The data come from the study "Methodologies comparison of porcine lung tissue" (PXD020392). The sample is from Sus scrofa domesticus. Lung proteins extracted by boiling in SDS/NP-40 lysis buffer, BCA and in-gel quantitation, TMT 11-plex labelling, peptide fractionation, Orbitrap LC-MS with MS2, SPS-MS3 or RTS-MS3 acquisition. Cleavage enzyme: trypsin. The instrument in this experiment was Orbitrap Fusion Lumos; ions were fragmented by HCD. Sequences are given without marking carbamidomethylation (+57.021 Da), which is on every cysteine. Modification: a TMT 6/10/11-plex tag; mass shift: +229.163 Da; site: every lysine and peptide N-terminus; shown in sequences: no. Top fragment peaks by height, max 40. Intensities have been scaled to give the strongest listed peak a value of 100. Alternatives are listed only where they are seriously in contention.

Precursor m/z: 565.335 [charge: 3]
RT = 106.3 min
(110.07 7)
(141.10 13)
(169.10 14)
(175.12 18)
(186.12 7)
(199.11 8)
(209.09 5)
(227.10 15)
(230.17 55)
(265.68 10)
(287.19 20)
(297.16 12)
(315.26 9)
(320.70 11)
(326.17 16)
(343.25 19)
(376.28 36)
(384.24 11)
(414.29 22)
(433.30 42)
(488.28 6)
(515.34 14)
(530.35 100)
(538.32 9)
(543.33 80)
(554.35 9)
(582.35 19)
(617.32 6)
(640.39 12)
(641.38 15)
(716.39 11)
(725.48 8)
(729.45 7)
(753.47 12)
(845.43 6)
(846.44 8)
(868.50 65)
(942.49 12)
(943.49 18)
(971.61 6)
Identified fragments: y3 (530.35), b3 (543.33), b6 (868.50), intact tag (230.17), y2 (433.30), y1 (376.28), b2 (414.29), b1 (343.25), internal PLD (326.17), y4-NH3 (641.38), internal EP (227.10), a3 (515.34), internal PA (169.10), internal PA-CO (141.10), b4 (640.39), internal PAQ (297.16), b5 (753.47), y3++ (265.68), a1 (315.26), internal EP-CO (199.11), a5 (725.48), y5 (729.45), internal EP-H2O (209.09)
Assignment: LAEPLDPAQPGK
Conf.: confident
Modified residues: only the fixed ones | Formula: C71[13C]8H130N16[15N]2O22 | Protein match: Cytoplasmic aconitate hydratase (ACO1, A0A0B8RTY4) | Cleavage: one end was not made by the enzyme | Order not shown by the fragments: A8-Q9